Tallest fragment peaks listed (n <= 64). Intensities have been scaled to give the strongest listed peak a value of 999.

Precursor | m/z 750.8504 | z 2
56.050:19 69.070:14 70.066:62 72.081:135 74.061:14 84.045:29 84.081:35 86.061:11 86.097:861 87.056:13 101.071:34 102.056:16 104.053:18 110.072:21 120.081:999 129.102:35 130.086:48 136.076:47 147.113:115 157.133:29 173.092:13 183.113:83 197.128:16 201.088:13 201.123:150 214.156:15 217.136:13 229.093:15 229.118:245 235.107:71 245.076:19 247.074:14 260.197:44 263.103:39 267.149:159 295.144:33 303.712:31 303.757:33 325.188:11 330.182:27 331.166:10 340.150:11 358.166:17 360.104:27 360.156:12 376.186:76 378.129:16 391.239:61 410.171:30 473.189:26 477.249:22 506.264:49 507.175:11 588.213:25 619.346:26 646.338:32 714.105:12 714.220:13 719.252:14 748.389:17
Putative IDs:
1. LDFFDDELDMIK | 99%
Chemical formula: C68H101N13O23S | Monoisotopic mass: 1499.6854 Da | Intensity explained: 80% | Source protein: Transcription-repair-coupling factor (mfd, A0ABM9MTP8) | Protein positions: 192-203 | Organism: Fructobacillus tropaeoli | Precursor neutral mass: 1499.686 Da | Stretches of unproven order: L1-D2, F4-D6
Annotated peaks:
56.050 19 unknown
69.070 14 unknown
70.066 62 unknown
72.081 135 unknown
74.061 14 unknown
84.045 29 E-H2O immonium
84.081 35 K-NH3 immonium
86.061 11 unknown
86.097 861 L/I immonium
87.056 13 unknown
101.071 34 unknown
102.056 16 E immonium
104.053 18 M immonium
110.072 21 unknown
120.081 999 F immonium
129.102 35 y1-H2O
130.086 48 y1-NH3
136.076 47 unknown
147.113 115 y1
157.133 29 unknown
173.092 13 unknown
183.113 83 unknown
197.128 16 unknown
201.088 13 unknown
201.123 150 a2
214.156 15 unknown
217.136 13 unknown
229.093 15 unknown
229.118 245 b2
235.107 71 internal DF-CO
245.076 19 internal DE
247.074 14 internal DM
260.197 44 y2
263.103 39 internal DF
267.149 159 internal FF-CO
295.144 33 internal FF
303.712 31 unknown
303.757 33 unknown
325.188 11 unknown
330.182 27 unknown
331.166 10 unknown
340.150 11 unknown
358.166 17 unknown
360.104 27 internal DDE
360.156 12 internal LDM
376.186 76 b3
378.129 16 internal FDD
391.239 61 y3
410.171 30 internal DFF
473.189 26 internal DDEL
477.249 22 unknown
506.264 49 y4
507.175 11 internal FDDE
588.213 25 unknown
619.346 26 y5
646.338 32 unknown
714.105 12 unknown
714.220 13 unknown
719.252 14 unknown
748.389 17 y6

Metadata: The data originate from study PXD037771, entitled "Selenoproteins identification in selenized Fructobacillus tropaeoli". The sample was obtained from Fructobacillus tropaeoli. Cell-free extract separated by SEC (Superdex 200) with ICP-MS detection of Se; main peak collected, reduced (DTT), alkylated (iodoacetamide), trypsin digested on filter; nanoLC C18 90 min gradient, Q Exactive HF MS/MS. Recorded for this sample: strain: CRL 2034; material: cell-free extract; medium: MRSf; time: 24 h growth; extract: size-exclusion chromatography selenium peak fraction, trypsin digest. Peptides were produced with trypsin as the protease. The spectra come from Q Exactive HF, and fragmentation was by HCD.